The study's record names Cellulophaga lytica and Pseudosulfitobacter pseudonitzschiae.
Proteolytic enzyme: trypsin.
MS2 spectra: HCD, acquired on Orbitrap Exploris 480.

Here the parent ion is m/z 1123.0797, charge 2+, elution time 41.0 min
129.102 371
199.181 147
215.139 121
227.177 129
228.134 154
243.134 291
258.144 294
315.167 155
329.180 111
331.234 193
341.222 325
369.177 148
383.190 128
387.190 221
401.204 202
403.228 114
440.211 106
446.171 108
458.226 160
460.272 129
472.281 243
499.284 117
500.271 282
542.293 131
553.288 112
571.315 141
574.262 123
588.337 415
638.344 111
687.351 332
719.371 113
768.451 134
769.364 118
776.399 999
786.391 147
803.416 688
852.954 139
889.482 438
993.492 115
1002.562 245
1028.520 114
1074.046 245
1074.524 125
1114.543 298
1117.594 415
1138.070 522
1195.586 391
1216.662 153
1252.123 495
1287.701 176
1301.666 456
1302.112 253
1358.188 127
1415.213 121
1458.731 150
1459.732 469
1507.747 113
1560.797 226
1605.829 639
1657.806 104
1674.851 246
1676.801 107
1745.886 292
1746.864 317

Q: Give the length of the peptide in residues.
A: 23 residues long.

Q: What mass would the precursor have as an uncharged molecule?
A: It is 2244.145 Da, since (m/z − 1.00728) × 2 gives that value.

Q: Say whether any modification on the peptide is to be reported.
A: No modification to report.

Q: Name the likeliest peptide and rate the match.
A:
1) IETGVANTGDAVDIIGMGAEKLA 99%

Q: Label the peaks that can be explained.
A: y3 = 331.234 | y4 = 460.272 | y6 = 588.337 | y7 = 719.371 | y8 = 776.399 | y9 = 889.482 | y10 = 1002.562 | y11 = 1117.594 | y12 = 1216.662 | y13 = 1287.701 | y15 = 1459.732 | y16 = 1560.797 | y17 = 1674.851 | y18 = 1745.886 | b2 = 243.134 | b4 = 401.204 | b5 = 500.271 | b6 = 571.315 | b8 = 786.391 | b17 = 1657.806 | y21-NH3 2+ = 993.492 | b4-H2O = 383.190 | b8-NH3 = 769.364 | a2 = 215.139 | II-CO internal = 199.181 | II internal = 227.177 | GVA internal = 228.134 | EK internal = 258.144 | AEK internal = 329.180 | ETGV internal = 387.190